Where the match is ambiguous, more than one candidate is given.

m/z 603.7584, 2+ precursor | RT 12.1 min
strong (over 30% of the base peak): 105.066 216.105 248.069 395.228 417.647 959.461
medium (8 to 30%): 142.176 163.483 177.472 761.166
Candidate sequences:
  SC(+57.02)YANESTFK (0.55)
Observed mass: 1205.502 Da
Marked peaks: b(2) = 248.069; y(8) = 959.461; y(3) = 395.228

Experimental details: Species sampled: Anncaliia algerae. Sample conditions: material: purified polar tubes from germinated spores; extract: sequential extract: 2.5% SDS, then 2.5% SDS with 100 mM DTT. The peptides result from digestion with trypsin. Peptides were fragmented with HCD and the spectra were recorded on Q Exactive HF.